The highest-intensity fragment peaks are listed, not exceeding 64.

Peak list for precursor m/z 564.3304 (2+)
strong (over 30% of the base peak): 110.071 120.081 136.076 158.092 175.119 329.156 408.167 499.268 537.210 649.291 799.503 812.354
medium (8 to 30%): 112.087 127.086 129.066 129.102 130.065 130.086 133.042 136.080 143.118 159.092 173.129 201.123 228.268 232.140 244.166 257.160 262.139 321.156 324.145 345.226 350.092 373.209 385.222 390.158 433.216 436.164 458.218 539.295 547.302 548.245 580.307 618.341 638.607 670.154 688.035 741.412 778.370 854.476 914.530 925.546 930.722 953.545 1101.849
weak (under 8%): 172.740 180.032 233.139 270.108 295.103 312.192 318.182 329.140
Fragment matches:
175.119: y1
799.503: y7
914.530: y8
329.156: b2
539.295: b4
854.476: b7
953.545: b8
158.092: y1-NH3
257.160: y2-NH3
925.546: a8
312.192: internal-PLT
112.087: imm R-NH3
Leading candidate: [Carbamidomethyl]-RDPLTITVR [80%]
Observed mass: 1126.646 Da

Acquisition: The analysed material came from Homo sapiens. Experimental condition: strain: TC-71; material: extracellular vesicles from cell culture medium; health: Ewing sarcoma; medium: IMDM with 10% vesicle-depleted fetal bovine serum; time: 24 h conditioning; extract: RIPA lysate, tryptic digest. Proteins were cut into peptides with trypsin. The peptides were measured on Q Exactive.